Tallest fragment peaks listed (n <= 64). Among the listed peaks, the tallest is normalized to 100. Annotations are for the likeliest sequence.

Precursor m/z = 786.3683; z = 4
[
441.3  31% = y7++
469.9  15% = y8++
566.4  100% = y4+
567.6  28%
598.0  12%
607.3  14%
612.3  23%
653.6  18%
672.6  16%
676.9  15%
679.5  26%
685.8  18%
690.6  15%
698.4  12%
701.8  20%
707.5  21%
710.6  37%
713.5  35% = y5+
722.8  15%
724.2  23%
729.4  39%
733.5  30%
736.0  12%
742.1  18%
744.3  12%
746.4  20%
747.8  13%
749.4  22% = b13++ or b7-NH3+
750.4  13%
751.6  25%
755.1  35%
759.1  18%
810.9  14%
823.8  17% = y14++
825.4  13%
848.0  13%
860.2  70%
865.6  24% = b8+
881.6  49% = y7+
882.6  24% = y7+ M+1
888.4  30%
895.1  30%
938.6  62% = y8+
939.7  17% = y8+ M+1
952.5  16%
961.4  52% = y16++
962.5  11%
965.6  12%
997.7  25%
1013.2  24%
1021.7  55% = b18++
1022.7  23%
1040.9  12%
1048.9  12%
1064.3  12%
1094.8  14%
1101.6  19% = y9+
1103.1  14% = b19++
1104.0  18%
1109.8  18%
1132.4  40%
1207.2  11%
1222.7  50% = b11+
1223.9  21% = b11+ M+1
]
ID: FGLM[+15.9949]EDGVEDIFQDSTQLYGPAFPFFR
Estimated probability: 0.90
Modified residues: oxidation on M4; Elemental formula: C146H204N32O44S; Calculated monoisotopic mass: 3141.4430 Da; Precursor mass error: +0.4 ppm; Order not fixed by the main ion series: F1-V8, E9-I11, F12-Q13, D14-L18, P21-A22, P24-R27

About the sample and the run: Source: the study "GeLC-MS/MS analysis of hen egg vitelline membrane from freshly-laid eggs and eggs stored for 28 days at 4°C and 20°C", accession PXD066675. Species: Gallus gallus. Experimental condition: strain: Lohmann Tradition laying hens; material: egg vitelline membrane; time: 0 days (freshly laid); treatment: none (freshly laid). Peptides were produced with trypsin as the protease. What were the spectra measured on? LTQ Orbitrap Velos. Fragments were measured at unit resolution, so match them within 0.5 m/z.